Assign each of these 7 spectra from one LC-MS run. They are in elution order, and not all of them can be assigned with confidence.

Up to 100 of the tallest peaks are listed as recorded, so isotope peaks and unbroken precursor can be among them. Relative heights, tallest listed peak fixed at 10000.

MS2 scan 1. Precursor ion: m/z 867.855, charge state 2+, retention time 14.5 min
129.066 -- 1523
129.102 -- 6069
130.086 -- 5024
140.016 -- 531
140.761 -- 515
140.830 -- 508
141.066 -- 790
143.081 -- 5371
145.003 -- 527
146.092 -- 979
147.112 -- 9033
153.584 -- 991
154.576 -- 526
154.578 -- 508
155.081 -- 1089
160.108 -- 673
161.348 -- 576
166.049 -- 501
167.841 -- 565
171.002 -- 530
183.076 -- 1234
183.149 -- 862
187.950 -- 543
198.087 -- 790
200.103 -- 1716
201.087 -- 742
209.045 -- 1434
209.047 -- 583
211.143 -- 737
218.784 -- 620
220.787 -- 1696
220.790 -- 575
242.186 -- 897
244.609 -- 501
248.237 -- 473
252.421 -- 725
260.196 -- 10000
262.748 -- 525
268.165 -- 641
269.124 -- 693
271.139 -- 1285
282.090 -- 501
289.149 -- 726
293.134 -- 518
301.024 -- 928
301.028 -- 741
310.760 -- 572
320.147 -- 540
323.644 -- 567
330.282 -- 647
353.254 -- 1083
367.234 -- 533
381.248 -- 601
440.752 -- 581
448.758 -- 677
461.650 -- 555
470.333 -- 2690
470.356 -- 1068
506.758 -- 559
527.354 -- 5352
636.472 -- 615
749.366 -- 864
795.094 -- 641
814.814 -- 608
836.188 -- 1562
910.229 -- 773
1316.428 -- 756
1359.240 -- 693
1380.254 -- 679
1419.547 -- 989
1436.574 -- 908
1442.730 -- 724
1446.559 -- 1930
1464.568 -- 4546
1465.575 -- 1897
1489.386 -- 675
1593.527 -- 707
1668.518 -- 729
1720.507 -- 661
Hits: no peptide assigned

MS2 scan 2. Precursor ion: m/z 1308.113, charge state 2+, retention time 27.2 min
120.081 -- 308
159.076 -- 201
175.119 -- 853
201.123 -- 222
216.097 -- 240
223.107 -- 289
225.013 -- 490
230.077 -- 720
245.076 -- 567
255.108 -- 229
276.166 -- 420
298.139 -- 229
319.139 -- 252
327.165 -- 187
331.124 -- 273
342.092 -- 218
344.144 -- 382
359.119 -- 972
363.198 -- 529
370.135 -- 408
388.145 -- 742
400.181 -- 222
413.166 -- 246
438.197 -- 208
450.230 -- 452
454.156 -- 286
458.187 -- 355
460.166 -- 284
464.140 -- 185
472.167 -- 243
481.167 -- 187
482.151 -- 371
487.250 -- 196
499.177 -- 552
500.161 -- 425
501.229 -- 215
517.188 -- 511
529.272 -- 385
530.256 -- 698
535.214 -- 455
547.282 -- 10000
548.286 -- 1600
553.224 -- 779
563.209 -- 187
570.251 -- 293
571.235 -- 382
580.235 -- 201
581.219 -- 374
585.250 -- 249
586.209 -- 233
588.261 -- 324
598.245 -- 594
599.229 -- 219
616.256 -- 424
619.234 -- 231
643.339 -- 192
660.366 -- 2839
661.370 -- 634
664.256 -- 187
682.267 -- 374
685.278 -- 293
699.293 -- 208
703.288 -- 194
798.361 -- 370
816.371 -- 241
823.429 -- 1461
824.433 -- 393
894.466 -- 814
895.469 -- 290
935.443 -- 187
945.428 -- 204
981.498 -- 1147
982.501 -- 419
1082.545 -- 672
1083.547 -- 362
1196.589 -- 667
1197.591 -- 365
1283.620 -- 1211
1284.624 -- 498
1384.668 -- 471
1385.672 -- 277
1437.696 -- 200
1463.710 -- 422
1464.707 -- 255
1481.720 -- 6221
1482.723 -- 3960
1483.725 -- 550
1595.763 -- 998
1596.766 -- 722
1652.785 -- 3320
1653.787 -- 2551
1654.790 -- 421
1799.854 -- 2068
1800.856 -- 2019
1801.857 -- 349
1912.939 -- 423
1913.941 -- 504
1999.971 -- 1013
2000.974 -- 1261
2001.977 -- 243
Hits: no peptide assigned

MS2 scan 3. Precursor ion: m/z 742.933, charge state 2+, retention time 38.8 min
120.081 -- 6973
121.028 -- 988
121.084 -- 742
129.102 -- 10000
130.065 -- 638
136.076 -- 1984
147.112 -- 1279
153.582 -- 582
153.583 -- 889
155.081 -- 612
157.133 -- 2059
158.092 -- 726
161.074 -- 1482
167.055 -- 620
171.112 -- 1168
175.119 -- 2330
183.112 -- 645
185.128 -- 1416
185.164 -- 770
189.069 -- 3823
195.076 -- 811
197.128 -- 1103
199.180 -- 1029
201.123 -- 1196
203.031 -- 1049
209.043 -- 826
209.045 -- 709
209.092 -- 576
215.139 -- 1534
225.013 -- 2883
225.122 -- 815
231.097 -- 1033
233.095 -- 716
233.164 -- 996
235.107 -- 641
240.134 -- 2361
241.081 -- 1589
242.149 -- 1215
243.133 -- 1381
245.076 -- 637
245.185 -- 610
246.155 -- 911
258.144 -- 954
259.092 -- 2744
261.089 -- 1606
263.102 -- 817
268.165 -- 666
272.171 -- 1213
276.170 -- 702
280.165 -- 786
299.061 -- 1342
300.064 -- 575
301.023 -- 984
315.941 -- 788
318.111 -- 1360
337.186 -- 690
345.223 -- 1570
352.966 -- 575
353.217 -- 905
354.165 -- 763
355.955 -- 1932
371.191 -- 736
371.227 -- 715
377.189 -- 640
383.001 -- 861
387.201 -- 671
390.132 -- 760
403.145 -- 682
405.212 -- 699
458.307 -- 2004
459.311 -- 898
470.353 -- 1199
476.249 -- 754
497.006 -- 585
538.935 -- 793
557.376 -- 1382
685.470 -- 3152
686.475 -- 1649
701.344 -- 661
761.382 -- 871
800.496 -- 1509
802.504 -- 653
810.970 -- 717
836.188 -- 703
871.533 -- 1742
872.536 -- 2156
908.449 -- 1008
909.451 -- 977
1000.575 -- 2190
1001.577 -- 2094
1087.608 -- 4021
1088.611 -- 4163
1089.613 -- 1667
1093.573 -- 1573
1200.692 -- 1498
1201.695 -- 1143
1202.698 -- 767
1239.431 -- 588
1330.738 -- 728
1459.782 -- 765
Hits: no peptide assigned

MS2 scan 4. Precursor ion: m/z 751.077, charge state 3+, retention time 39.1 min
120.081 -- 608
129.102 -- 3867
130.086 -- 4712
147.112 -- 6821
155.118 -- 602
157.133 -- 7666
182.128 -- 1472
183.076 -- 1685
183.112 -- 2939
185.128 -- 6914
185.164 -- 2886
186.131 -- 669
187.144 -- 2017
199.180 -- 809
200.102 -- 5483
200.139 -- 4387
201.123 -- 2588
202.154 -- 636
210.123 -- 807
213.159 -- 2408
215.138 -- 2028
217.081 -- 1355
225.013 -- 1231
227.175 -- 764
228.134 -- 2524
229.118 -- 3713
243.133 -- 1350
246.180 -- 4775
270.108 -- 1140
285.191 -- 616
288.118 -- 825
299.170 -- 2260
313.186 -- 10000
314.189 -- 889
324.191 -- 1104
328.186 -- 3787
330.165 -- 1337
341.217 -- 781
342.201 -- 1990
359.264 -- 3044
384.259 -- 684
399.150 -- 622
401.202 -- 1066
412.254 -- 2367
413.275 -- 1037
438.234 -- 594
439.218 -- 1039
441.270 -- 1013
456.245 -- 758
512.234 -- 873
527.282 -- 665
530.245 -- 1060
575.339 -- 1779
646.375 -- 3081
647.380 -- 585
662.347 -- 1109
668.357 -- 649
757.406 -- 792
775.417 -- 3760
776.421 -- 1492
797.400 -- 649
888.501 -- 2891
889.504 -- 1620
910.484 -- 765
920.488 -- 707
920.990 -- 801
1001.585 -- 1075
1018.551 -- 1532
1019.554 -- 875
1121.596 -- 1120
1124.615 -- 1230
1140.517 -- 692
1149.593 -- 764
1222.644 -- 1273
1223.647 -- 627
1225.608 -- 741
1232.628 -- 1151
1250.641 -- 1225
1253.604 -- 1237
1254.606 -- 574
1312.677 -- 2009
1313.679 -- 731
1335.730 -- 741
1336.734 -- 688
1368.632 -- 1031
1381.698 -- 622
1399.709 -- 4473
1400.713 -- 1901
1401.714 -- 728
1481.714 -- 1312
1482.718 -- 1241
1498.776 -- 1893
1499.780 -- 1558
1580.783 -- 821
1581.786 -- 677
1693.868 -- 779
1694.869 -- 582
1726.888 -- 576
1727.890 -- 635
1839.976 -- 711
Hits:
1. LANLYSDVFQVRLIPVEM[Oxidation]K [outside chance]
Assigned peaks: 147.112 (y1 +K); 1001.585 (y8); 1839.976 (y15); 920.488 (y15++); 185.128 (b2 +LA); 299.170 (b3 +N); 412.254 (b4 +L); 662.347 (b6 +YS); 1250.641 (b11); 129.102 (y1-H2O); 130.086 (y1-NH3); 1232.628 (b11-H2O); 157.133 (a2); 384.259 (a4); 1222.644 (a11); 120.081 (immonium F); 186.131 (b2 isotope); 920.990 (y15++ isotope); 1223.647 (a11 isotope)

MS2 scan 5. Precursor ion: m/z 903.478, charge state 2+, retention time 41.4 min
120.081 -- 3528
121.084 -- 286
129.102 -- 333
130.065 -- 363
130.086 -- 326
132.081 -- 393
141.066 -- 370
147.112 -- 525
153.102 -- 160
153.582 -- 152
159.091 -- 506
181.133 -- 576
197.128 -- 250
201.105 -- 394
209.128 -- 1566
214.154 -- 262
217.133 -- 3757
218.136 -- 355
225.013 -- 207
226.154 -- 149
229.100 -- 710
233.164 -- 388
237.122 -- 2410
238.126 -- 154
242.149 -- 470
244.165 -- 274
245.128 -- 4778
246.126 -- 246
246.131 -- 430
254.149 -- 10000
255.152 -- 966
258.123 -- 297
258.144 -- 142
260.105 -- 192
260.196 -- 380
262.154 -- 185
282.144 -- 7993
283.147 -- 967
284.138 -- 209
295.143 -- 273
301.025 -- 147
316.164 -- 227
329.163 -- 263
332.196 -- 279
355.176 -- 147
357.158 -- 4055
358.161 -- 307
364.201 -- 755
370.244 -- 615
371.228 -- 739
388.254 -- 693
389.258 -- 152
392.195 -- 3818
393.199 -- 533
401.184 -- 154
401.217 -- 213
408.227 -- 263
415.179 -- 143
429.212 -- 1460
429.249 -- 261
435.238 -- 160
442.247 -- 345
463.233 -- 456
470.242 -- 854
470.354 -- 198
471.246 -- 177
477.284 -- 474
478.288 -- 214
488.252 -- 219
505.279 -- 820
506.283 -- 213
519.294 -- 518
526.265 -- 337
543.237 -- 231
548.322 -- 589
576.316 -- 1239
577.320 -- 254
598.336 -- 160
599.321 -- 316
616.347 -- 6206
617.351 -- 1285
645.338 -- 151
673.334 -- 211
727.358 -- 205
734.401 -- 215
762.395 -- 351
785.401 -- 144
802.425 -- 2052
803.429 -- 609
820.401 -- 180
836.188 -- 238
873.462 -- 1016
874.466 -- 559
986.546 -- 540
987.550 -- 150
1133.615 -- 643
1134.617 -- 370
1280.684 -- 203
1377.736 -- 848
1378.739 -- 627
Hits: none found

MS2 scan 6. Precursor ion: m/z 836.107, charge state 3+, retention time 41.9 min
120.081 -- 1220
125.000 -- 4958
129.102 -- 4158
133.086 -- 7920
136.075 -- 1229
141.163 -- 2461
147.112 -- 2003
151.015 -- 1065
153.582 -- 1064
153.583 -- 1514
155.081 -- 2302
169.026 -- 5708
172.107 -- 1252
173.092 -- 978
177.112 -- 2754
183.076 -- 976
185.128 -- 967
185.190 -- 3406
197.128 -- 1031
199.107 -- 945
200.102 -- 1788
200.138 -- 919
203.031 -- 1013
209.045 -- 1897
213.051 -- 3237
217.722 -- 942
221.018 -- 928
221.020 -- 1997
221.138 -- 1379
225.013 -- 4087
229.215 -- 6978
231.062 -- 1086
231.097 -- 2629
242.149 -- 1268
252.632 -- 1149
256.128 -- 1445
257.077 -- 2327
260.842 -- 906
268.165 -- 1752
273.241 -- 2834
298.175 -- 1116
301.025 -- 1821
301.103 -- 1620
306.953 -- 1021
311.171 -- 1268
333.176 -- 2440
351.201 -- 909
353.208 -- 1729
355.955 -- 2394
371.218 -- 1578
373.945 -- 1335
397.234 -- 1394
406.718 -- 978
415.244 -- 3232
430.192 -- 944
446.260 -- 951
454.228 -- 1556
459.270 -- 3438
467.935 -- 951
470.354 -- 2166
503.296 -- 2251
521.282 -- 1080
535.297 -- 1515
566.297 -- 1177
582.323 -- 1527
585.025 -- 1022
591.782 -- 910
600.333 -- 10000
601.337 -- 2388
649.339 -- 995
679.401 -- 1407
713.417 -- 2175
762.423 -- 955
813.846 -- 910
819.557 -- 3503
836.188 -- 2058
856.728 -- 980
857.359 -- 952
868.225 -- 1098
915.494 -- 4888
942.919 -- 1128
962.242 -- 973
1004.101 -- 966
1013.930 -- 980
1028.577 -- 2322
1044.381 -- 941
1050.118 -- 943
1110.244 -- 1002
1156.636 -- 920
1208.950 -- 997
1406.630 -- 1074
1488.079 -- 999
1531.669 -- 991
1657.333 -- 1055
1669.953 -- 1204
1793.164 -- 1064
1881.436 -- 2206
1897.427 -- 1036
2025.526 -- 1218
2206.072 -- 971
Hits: no confident match
Part of the spectrum fits: LQGHVNINTATEAQLAMLPGIGEK, charge 3, m/z 835.78; its peaks: 147.112 (y1); 242.149 (b2); 333.176 (y3); 446.260 (y4); 535.297 (b5); 600.333 (y6); 649.339 (b6); 713.417 (y7); 762.423 (b7); 915.494 (y9); 1028.577 (y10); 1156.636 (y11)

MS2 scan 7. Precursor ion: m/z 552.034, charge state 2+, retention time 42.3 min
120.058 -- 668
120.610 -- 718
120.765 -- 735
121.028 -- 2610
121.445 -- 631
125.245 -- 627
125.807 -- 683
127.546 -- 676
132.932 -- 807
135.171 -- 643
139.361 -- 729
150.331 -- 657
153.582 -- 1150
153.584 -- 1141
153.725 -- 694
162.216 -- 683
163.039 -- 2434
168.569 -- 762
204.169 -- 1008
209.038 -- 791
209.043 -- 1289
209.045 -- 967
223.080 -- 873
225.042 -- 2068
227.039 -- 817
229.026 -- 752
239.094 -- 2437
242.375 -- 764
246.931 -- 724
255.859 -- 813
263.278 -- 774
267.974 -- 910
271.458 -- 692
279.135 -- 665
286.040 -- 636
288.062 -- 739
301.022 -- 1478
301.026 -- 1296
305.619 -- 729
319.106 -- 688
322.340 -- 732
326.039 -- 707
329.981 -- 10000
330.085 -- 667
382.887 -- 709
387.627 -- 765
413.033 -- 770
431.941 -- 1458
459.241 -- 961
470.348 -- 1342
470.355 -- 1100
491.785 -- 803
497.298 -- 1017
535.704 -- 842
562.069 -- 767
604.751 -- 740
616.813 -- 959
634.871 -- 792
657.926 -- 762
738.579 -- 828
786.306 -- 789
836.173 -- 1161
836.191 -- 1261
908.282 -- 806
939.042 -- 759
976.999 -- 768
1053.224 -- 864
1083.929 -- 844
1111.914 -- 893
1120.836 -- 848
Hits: no confident match

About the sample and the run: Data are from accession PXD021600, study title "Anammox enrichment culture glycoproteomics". Organisms in this study: Candidatus Kuenenia stuttgartensis and Candidatus Brocadia sapporoensis. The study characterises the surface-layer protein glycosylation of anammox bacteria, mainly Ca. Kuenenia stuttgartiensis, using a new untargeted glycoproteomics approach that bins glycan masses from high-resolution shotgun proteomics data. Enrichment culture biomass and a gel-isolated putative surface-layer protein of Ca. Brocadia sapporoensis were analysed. Experimental condition: material: enrichment culture biomass. Digestion enzyme: trypsin. Run on Q Exactive, fragmented with HCD.